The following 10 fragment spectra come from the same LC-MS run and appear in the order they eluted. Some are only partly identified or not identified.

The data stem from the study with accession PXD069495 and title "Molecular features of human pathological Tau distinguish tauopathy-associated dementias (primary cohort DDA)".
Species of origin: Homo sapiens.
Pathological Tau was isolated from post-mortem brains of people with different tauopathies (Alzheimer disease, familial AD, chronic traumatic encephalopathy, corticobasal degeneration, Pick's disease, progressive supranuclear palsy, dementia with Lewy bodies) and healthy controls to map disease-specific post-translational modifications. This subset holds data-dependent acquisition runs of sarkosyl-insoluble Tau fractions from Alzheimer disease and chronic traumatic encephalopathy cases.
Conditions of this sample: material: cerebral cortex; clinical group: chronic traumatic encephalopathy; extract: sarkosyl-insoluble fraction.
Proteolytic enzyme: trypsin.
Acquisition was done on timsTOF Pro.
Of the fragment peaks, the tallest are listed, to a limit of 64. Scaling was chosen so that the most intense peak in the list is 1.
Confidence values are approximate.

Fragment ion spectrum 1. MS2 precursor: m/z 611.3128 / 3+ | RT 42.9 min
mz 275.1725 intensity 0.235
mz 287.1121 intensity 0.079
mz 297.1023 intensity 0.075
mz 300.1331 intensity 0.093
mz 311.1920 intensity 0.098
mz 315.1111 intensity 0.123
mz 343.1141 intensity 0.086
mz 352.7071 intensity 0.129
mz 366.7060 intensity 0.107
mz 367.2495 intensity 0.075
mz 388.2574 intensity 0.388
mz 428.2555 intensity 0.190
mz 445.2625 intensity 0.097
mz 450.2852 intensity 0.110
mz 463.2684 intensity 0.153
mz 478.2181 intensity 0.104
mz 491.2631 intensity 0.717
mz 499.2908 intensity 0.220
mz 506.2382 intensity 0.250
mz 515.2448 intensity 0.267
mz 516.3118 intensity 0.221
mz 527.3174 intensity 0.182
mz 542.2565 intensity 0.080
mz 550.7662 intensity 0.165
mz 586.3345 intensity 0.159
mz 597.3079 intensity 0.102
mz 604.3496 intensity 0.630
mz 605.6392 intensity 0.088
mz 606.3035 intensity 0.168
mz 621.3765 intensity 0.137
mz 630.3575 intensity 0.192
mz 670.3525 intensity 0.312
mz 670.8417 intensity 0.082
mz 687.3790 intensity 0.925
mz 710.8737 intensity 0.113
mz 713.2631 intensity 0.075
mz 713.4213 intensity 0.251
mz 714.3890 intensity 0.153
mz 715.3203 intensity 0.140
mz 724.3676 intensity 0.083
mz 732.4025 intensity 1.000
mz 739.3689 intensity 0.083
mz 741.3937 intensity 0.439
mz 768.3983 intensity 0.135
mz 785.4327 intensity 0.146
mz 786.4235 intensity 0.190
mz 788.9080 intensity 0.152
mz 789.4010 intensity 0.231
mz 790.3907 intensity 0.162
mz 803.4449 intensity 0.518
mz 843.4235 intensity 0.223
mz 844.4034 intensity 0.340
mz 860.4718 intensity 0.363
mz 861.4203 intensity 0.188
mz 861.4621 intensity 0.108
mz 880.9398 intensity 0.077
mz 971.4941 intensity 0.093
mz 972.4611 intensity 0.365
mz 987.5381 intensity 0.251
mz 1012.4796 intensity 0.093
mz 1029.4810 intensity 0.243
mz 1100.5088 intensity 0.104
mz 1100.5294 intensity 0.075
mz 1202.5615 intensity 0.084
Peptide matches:
1. EIVLTQ[Deamidated]TGQC[Propionamide]GNQIGAK, fair, 65%
2. EIVLTQTGQ[Deamidated]C[Propionamide]GNQIGAK, speculative, 15%
3. EIVLTQTGQC[Propionamide]GNQIGAK selected as M+1, speculative, 5%
4. anything else, speculative, 15%
Matched peaks under the best match:
mz,ion
687.3790,y7
388.2574,y4
972.4611,y9-NH3
844.4034,y8-NH3
670.3525,y7-NH3
515.2448,y10-NH3(2+)
1029.4810,y10-NH3
275.1725,y3
843.4235,y16-NH3(2+)
516.3118,y5
499.2908,y5-NH3
630.3575,y6
786.4235,b7
861.4203,y8
971.4941,b9
605.6392,prec-NH3(3+)
1202.5615,b11

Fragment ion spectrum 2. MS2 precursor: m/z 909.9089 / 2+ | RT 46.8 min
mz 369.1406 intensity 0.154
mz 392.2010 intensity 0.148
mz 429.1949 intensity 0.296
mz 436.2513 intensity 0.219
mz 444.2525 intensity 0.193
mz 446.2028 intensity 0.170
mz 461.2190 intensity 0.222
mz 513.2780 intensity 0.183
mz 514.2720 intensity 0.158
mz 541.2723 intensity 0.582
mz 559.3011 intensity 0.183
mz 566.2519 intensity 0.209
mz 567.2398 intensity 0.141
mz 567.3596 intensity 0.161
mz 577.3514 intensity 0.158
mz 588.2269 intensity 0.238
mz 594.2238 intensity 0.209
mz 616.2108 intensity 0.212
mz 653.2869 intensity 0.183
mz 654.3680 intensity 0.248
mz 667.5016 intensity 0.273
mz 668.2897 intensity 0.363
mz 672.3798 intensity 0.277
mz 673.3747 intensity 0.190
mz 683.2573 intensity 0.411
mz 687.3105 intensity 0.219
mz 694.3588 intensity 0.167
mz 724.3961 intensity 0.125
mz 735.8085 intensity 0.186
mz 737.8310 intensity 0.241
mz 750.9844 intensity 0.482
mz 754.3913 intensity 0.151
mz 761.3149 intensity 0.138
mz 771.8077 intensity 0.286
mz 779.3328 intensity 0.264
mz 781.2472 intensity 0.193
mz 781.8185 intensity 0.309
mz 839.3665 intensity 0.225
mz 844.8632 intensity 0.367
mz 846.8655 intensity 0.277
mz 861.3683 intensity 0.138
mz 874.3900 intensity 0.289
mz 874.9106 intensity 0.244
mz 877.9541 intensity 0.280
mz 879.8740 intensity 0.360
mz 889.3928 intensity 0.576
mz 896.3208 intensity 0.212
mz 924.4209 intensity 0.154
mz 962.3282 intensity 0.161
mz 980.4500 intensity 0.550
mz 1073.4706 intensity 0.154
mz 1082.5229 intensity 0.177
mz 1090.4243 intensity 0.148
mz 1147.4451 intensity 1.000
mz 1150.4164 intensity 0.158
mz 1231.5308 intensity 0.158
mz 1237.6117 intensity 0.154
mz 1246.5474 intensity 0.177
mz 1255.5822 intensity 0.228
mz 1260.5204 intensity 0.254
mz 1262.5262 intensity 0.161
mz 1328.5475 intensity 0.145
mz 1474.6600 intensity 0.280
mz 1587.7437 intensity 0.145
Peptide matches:
1. GC[Propionamide]ITIIGGGDTATC[Propionamide]C[Propionamide]AK + a sodium ion in place of a proton (+21.982 Da) (site open), good, 90%
Matched peaks:
mz,ion
1147.4451,y11
541.2723,b5-H2O
980.4500,b10
1474.6600,y14
672.3798,b6
1260.5204,y12
654.3680,b6-H2O
737.8310,y14(2+)
839.3665,y7
687.3105,y13(2+)
566.2519,y4
559.3011,b5
446.2028,b4
392.2010,y3
1090.4243,y10
1587.7437,y15

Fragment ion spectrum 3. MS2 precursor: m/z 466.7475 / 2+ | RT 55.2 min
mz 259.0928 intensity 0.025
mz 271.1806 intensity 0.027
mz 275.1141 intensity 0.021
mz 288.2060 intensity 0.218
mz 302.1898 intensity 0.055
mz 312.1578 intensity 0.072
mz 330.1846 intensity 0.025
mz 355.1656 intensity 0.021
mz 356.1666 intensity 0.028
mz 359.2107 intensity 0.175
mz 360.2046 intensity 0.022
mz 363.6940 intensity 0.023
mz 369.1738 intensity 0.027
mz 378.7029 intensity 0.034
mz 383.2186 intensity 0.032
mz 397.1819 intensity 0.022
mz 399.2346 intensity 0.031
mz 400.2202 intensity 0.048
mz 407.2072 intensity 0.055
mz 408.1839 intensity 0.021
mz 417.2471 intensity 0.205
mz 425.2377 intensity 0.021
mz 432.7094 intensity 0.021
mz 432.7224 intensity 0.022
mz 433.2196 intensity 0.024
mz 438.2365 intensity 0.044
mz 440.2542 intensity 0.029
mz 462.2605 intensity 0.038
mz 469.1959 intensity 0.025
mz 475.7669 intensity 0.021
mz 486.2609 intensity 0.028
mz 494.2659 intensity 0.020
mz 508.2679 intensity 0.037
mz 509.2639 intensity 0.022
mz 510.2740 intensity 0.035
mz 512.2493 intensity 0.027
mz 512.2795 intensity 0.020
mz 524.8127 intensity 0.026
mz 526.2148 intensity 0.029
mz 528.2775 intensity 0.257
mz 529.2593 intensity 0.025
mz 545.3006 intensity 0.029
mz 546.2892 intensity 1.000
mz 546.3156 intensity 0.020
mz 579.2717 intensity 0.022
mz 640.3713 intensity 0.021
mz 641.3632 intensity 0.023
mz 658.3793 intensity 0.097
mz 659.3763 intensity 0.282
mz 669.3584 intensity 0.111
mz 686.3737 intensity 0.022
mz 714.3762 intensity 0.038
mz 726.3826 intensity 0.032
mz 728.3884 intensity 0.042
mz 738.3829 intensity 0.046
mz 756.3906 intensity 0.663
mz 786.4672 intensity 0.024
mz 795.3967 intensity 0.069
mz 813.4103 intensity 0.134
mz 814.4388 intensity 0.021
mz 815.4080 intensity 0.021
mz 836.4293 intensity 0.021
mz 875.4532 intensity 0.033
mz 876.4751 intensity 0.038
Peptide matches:
1. GFS[Dehydrated]LEELR, good, 90%
Matched peaks:
mz,ion
546.2892,y4
659.3763,y5
528.2775,y4-H2O
288.2060,y2
417.2471,y3
312.1578,internal S[Dehydrated]LE
400.2202,y3-NH3
438.2365,y7(2+)
728.3884,y6
875.4532,y7
399.2346,y3-H2O
271.1806,y2-NH3
529.2593,y4-NH3
259.0928,internal EE
330.1846,y5(2+)
641.3632,y5-H2O

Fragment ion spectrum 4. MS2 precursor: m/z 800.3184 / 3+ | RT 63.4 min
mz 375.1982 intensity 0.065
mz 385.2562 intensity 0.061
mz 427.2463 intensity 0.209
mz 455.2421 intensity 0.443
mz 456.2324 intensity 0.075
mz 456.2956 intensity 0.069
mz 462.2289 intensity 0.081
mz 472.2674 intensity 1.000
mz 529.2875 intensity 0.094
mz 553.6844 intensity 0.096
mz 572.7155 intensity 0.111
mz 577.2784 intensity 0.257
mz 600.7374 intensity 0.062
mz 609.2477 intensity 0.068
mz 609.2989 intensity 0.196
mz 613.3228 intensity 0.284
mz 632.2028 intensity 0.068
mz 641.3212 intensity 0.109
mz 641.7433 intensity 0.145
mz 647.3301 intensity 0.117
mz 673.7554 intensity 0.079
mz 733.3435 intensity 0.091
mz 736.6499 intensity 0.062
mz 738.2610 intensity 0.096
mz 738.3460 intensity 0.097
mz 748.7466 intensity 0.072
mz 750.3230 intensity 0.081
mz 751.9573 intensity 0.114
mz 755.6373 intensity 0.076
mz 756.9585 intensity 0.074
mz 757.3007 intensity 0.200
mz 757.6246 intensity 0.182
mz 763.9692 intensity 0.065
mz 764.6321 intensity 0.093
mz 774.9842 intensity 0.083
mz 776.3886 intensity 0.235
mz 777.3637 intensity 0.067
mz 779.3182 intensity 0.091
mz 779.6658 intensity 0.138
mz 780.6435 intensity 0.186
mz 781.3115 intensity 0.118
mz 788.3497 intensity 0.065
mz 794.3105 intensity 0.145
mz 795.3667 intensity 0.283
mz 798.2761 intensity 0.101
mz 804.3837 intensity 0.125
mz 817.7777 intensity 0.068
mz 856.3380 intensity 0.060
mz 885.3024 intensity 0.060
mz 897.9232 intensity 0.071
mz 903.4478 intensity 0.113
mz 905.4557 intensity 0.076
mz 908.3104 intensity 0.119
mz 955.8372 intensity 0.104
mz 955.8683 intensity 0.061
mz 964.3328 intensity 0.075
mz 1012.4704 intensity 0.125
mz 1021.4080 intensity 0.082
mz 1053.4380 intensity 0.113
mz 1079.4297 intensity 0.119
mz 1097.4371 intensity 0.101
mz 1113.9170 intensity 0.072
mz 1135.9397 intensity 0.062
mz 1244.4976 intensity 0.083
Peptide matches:
1. AFVHWYVGEGM[Oxidation]EEGEFSEAR plus an iron(III) ion in place of three protons (+52.911 Da), site not determined, good, 90%
Matched peaks:
mz,ion
455.2421,b4
613.3228,a5
795.3667,y7
776.3886,a6
427.2463,a4
609.2989,y5
794.3105,prec-H2O(3+)
804.3837,b6
903.4478,b7
1053.4380,y9
641.3212,b5
798.2761,y14(2+)
738.3460,y6
738.2610,b12(2+)
462.2289,y4
673.7554,b11(2+)
964.3328,y16-NH3(2+)
748.7466,y13(2+)
777.3637,y7-H2O
375.1982,y3
600.7374,y10(2+)

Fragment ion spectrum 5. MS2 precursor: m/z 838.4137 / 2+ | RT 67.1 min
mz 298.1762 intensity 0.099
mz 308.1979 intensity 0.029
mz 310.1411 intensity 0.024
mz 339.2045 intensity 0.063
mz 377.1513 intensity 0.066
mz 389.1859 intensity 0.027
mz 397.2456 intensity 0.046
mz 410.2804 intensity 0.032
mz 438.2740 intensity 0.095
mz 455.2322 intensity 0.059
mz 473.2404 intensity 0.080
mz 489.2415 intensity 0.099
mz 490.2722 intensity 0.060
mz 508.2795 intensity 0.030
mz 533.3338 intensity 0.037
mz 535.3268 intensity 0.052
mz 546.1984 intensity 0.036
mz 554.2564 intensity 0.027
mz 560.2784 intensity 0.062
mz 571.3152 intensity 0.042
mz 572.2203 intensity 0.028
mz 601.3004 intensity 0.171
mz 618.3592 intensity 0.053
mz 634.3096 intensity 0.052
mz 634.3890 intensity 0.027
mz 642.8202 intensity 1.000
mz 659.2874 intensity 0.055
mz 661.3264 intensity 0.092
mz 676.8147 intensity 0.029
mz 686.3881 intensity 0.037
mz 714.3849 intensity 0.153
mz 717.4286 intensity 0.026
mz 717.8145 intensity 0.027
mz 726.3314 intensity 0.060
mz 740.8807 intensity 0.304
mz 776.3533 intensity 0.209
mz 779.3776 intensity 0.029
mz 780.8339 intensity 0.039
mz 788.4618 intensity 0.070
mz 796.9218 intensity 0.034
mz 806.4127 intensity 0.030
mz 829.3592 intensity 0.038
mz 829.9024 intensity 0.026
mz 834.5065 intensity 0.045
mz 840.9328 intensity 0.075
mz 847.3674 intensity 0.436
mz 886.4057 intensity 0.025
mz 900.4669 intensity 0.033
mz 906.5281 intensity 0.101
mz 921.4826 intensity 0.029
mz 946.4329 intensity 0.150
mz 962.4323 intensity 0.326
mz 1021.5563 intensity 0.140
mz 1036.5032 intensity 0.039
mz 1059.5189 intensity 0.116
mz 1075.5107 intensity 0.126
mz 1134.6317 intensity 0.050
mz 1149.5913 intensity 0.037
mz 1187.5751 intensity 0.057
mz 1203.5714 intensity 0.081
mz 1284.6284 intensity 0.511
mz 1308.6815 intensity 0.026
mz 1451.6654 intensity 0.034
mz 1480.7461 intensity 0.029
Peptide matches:
1. [Formyl]-LVTMQIWDTAGQER, good, 85%
2. anything else, speculative, 15%
Matched peaks:
mz,ion
962.4323,y8
776.3533,y7
601.3004,b5
714.3849,b6
1075.5107,y9
489.2415,y4
661.3264,y6
1203.5714,y10
473.2404,b4
560.2784,y5
455.2322,b4-H2O
1187.5751,b10
686.3881,a6
900.4669,b7
829.9024,prec-NH3(2+)

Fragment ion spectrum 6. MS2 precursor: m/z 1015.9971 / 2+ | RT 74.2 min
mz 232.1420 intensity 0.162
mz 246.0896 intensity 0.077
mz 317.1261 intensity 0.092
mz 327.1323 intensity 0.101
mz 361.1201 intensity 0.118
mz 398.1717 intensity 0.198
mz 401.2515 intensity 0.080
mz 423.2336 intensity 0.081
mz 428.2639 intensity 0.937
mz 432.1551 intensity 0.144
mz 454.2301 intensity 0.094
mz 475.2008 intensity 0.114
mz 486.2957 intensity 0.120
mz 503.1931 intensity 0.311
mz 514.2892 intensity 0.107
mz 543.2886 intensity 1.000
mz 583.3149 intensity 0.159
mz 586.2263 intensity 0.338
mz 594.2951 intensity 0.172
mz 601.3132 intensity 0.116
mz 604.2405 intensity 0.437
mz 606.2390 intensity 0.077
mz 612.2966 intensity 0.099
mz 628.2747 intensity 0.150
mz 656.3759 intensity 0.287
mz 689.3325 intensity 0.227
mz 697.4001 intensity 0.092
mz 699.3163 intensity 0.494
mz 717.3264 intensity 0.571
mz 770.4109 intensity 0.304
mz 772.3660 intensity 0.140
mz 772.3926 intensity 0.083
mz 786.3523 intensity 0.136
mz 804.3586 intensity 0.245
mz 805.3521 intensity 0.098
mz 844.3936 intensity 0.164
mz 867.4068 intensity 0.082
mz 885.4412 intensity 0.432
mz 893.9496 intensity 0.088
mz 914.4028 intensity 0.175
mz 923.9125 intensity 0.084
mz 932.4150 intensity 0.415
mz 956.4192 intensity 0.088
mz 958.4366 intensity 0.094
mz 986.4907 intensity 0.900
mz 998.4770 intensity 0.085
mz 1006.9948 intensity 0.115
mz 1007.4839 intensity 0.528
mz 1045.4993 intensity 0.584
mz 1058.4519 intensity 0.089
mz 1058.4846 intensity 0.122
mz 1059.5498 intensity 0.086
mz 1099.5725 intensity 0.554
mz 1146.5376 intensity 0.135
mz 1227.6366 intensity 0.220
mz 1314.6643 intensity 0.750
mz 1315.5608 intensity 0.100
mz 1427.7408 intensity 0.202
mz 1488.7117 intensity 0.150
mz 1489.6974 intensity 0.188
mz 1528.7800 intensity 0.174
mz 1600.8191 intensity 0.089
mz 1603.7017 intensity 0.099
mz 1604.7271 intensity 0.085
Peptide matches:
1. AC[Propionamide]ADATLSQITN[Deamidated]NIDPVGR, good, 90%
2. AC[Propionamide]ADATLSQITNN[Deamidated]IDPVGR, speculative, 5%
Matched peaks under the best match:
mz,ion
543.2886,y5
428.2639,y4
986.4907,y9
1314.6643,y12
1045.4993,b10
717.3264,b7
1099.5725,y10
1007.4839,prec-NH3(2+)
699.3163,b7-H2O
604.2405,b6
885.4412,y8
932.4150,b9
586.2263,b6-H2O
503.1931,b5
770.4109,y7
656.3759,y6
804.3586,b8
689.3325,a7
1227.6366,y11
1427.7408,y13
914.4028,b9-H2O
1528.7800,y14
232.1420,y2
1488.7117,b14
432.1551,b4
786.3523,b8-H2O
1146.5376,b11
361.1201,internal C[Propionamide]AD
1006.9948,prec-H2O(2+)
475.2008,a5
1603.7017,b15
317.1261,b3
246.0896,b2

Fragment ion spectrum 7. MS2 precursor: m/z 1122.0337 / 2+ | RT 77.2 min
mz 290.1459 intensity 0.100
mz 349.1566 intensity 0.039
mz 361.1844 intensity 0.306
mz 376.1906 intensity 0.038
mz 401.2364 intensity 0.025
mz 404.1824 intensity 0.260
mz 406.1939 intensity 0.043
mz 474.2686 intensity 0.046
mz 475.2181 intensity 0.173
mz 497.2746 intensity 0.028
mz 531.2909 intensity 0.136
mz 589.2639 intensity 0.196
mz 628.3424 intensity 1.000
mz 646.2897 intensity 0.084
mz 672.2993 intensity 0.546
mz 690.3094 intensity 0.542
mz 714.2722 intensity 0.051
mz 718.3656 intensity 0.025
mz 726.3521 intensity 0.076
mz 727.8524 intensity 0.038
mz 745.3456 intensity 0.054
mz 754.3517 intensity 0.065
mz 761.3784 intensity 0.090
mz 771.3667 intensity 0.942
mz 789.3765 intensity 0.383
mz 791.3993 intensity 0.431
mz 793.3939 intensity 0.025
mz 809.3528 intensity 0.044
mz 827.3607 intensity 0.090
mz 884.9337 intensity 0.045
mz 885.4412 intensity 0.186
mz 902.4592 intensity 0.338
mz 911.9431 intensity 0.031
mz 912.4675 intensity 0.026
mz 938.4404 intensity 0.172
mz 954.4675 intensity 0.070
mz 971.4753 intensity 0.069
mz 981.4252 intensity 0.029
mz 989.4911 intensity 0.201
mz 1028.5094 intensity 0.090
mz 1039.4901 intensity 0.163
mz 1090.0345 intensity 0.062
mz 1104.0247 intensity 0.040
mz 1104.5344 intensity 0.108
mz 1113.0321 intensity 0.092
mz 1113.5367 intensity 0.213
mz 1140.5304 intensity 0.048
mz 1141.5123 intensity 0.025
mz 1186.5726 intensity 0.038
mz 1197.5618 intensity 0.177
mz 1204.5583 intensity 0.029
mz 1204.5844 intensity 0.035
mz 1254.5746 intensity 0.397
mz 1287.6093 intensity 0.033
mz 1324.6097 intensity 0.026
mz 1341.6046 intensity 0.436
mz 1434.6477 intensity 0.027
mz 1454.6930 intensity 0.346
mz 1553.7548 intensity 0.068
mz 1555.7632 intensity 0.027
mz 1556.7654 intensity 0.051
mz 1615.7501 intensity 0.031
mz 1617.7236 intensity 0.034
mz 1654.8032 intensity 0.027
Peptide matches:
1. [Delta:H(2)C(2)]-DLYANTVLSGGSTM[Oxidation]YPGIADR, speculative, 35%
2. anything else, fair, 65%
Matched peaks:
mz,ion
628.3424,y6
791.3993,y7
361.1844,y3
1113.5367,prec-NH3(2+)
938.4404,y8
1039.4901,y9
531.2909,y5
290.1459,y2
1113.0321,prec-H2O(2+)
761.3784,y15-H2O(2+)
1090.0345,prec-CH4SO(2+)
474.2686,y4
1186.5726,b12-H2O
1204.5844,b12
1287.6093,b13-H2O
1615.7501,b15
1434.6477,b14-H2O

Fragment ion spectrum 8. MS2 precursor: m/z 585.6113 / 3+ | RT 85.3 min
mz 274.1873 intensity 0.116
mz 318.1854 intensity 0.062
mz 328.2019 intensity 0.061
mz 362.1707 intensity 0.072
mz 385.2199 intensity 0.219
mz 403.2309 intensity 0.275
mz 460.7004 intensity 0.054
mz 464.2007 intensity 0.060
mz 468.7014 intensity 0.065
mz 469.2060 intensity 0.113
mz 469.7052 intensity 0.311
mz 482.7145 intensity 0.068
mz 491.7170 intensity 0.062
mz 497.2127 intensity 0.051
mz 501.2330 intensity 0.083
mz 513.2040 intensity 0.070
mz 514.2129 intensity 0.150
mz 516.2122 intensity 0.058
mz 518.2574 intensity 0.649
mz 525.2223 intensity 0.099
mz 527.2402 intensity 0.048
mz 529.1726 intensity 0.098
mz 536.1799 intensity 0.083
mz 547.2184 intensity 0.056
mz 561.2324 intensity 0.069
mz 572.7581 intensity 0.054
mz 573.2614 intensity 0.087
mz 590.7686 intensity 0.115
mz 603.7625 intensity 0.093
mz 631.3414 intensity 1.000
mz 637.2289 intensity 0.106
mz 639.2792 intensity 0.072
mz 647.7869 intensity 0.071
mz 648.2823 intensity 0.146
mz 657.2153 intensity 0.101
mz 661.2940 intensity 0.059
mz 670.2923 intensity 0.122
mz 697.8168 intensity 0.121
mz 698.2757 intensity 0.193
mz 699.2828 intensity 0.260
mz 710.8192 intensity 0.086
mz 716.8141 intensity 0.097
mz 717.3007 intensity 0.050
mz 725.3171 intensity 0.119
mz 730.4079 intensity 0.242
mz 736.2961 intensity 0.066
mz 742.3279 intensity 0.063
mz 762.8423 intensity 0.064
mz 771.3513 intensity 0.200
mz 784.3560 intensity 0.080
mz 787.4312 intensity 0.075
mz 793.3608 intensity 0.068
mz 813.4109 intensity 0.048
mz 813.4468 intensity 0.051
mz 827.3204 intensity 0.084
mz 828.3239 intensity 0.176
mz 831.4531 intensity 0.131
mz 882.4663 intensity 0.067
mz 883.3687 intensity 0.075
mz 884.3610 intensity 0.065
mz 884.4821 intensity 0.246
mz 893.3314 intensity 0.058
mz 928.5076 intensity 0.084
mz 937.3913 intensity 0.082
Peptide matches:
1. AVFVDLEPTVIDEVR, carrying an iron(III) ion in place of three protons (+52.911 Da) at an undetermined site, good, 90%
Matched peaks:
mz,ion
631.3414,y5
518.2574,y4
403.2309,y3
730.4079,y6
385.2199,y3-H2O
698.2757,b6
831.4531,y7
274.1873,y2
710.8192,y12-NH3(2+)
827.3204,b7
928.5076,y8
501.2330,y4-NH3
784.3560,y13-NH3(2+)
318.1854,b3
813.4468,y7-H2O

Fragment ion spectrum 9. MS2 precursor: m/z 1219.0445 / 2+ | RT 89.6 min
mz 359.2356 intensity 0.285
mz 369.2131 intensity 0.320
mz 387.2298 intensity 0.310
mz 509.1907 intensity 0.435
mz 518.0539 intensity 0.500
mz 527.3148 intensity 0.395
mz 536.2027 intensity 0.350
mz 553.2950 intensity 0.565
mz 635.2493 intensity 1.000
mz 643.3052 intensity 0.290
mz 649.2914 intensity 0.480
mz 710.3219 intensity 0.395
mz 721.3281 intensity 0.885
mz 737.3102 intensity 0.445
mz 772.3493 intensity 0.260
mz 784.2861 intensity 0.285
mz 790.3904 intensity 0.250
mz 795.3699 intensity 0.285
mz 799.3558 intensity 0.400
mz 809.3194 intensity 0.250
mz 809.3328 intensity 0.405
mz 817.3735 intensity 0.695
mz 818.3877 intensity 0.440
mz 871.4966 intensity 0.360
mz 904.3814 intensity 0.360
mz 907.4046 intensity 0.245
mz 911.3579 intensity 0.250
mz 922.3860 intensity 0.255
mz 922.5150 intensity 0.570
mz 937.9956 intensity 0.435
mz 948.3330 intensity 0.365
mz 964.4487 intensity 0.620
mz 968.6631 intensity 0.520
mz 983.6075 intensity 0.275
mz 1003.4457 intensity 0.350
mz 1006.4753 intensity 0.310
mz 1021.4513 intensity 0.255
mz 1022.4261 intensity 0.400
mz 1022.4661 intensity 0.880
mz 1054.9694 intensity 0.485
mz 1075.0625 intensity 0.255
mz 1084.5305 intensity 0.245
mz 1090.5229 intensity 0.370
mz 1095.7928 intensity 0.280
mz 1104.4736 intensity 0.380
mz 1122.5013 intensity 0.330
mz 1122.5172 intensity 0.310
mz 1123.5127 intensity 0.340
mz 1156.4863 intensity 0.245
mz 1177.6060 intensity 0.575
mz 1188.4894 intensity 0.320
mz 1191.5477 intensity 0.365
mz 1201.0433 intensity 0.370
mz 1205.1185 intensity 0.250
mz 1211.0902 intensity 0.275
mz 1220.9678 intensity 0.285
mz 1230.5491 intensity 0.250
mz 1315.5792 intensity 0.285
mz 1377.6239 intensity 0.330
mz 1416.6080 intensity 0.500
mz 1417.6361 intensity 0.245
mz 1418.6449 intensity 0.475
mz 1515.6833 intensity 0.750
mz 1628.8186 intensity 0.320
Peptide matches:
1. LVSSPC[Trioxidation]C[Propionamide]IVTSTYGWTANMER, tentative, 40%
2. anything else, tentative, 60%
Matched peaks:
mz,ion
635.2493,internal PC[Trioxidation]C[Propionamide]IV
721.3281,y6
1515.6833,y13
964.4487,y8
1416.6080,y12
649.2914,y11-H2O(2+)
1104.4736,y19-NH3(2+)
1191.5477,b11-H2O
904.3814,b8-H2O
1003.4457,b9-H2O
1123.5127,b10 13C
369.2131,b4-H2O
387.2298,b4
1122.5172,b10
1315.5792,y11
922.3860,b8
1021.4513,b9
809.3194,b7
907.4046,y7

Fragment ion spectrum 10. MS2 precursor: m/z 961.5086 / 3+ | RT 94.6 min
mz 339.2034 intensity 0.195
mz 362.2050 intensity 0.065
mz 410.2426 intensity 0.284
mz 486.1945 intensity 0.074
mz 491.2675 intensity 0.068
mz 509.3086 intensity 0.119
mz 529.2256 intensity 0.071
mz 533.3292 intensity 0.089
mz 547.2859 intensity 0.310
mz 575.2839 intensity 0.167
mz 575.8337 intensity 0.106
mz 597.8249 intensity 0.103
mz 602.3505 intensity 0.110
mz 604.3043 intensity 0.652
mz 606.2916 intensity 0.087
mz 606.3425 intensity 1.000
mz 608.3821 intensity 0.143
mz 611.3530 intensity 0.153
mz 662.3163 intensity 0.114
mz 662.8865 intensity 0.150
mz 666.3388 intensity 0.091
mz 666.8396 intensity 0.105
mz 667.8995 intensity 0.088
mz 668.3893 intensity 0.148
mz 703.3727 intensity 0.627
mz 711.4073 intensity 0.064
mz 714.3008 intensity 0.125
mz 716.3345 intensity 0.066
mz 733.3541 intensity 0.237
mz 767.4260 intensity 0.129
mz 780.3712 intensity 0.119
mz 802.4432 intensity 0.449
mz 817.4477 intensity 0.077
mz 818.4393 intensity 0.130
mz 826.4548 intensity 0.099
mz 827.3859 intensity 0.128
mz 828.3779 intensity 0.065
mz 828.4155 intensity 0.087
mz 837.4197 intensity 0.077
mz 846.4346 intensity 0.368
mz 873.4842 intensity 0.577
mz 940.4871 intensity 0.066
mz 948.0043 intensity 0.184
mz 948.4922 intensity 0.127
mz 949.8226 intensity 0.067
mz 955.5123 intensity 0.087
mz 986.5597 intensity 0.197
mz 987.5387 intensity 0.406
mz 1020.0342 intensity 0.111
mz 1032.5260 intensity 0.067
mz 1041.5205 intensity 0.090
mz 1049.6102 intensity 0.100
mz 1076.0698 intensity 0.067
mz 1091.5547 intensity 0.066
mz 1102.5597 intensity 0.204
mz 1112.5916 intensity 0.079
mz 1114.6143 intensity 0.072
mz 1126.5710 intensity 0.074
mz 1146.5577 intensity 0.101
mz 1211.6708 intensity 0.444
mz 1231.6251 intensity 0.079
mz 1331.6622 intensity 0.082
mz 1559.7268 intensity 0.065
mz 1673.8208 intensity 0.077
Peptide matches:
1. RPLIDQVVQTALSETQDPEEVSVTVK selected as M+1, fair, 80%
2. RPLIDQVVQTALSETQ[Deamidated]DPEEVSVTVK, speculative, 10%
Matched peaks under the best match:
mz,ion
987.5387,y9
1102.5597,y10
948.0043,b17(2+)
611.3530,b11(2+)
767.4260,b14-NH3(2+)
602.3505,b11-H2O(2+)
575.8337,b10(2+)
666.8396,y12(2+) 13C
1049.6102,b9
826.4548,b15(2+)
666.3388,y12(2+)
533.3292,y5
667.8995,b12(2+)
955.5123,prec-NH3(3+)
1331.6622,y12
817.4477,b15-H2O(2+)
362.2050,b6(2+)
711.4073,b13(2+)